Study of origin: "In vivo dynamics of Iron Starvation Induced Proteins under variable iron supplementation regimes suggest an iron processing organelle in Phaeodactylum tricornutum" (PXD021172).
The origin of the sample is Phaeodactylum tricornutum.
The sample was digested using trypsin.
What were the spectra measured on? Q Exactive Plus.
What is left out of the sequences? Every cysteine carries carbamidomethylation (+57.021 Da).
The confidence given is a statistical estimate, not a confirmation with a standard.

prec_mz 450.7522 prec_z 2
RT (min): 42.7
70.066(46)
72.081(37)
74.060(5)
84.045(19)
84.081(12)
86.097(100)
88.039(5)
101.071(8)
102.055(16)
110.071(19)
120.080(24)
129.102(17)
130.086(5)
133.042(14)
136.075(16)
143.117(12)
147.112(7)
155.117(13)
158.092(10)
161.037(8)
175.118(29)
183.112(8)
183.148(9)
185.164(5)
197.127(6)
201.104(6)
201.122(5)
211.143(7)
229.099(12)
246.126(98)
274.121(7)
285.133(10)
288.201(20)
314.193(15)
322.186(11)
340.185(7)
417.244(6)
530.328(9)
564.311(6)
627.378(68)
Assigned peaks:
175.118,y1 +R
288.201,y2 +L
627.378,y5 +EPI
314.193,y5++
274.121,b2 +CI
158.092,y1-NH3
133.042,a1
246.126,a2
183.148,internal PI-CO
211.143,internal PI
340.185,internal IEP
70.066,imm. P
84.045,imm. E-H2O
86.097,imm. L/I
102.055,imm. E
Peptide call: CIEPILR - uncertain or CIPEILR - outside chance